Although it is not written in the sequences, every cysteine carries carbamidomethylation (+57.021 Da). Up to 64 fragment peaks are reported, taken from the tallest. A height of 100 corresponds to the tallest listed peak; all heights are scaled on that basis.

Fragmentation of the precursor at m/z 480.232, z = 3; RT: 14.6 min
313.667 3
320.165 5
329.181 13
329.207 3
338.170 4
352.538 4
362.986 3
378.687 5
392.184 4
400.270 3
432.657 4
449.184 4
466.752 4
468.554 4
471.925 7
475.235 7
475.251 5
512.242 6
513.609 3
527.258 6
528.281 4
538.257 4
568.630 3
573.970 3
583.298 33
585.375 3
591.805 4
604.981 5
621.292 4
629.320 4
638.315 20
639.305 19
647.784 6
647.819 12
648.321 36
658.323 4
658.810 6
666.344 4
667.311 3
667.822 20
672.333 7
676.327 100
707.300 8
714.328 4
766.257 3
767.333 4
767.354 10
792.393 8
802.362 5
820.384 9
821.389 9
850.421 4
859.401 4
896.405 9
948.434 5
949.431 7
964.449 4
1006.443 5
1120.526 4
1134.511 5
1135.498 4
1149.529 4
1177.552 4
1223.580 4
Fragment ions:
329.181,y3-NH3
392.184,b7-H2O²⁺
475.251,y4
528.281,internal ELRE
583.298,y9²⁺
621.292,y5-NH3
638.315,y5
639.305,y10-NH3²⁺
647.819,y10²⁺
667.822,y11-NH3²⁺
672.333,b6
676.327,y11²⁺
767.354,y6
896.405,y7
964.449,b8
Peptide call: SGELREEYEQAK (0.99)
Modified residues: none
Bond coverage: 7 of 11
Precursor neutral mass: 1437.674 Da

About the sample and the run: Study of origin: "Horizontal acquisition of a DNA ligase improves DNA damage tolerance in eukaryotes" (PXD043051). Sample source (organism): Adineta vaga. The peptides result from digestion with trypsin. Source instrument: timsTOF Pro.